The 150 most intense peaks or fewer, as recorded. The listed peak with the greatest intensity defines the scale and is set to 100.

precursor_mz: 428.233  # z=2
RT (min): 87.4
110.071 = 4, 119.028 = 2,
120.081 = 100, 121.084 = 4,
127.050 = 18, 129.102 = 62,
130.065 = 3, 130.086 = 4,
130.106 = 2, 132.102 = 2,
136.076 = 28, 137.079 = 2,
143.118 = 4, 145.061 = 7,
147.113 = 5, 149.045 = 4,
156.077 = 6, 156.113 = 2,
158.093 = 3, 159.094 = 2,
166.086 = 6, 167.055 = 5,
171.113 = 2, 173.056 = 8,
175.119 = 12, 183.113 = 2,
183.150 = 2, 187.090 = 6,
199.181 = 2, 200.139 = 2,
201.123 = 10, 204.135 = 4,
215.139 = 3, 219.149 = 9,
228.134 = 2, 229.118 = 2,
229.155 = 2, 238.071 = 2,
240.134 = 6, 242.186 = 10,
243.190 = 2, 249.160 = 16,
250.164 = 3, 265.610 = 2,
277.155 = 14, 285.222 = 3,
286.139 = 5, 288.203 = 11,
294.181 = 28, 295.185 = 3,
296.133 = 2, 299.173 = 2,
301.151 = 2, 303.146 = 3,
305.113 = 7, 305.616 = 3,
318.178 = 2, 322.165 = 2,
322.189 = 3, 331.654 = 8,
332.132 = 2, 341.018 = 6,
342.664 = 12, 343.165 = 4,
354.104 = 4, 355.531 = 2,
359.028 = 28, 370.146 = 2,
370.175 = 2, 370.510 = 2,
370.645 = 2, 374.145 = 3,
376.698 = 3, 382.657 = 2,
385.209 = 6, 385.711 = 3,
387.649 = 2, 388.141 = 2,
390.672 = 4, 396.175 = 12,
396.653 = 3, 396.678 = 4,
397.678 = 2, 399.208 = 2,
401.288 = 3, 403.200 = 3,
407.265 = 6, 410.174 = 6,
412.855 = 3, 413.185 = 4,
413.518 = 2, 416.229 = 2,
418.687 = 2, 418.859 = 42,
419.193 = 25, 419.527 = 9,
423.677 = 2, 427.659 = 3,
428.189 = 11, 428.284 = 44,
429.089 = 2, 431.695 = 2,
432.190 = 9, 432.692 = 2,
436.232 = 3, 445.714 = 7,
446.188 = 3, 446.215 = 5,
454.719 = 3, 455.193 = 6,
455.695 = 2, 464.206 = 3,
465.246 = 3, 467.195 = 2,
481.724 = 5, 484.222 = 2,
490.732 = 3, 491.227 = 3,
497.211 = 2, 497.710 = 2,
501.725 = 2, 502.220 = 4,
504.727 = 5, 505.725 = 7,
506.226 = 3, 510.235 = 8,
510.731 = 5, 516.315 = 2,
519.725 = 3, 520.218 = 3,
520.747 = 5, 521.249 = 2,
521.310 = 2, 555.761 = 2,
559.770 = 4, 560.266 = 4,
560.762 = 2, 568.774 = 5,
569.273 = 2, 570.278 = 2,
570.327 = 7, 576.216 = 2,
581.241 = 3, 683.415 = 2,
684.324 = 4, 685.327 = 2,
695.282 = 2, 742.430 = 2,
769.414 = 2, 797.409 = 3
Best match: GDLYIKF
Reliability: 0.65
Competing matches: none
Labelled peaks: 120.081 is imm. F; 121.084 is imm. F 13C; 136.076 is imm. Y; 137.079 is imm. Y 13C; 145.061 is a2; 166.086 is y1; 173.056 is b2; 277.155 is y2-NH3; 286.139 is b3; 294.181 is y2; 295.185 is y2 13C; 407.265 is y3; 570.327 is y4; 683.415 is y5

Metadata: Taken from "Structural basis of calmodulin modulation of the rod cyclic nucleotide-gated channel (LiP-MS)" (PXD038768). Sample: Bos taurus. Sample details: material: rod outer segment membranes. Protein cleavage by trypsin. Instrument = Orbitrap Exploris 480; fragmentation = HCD.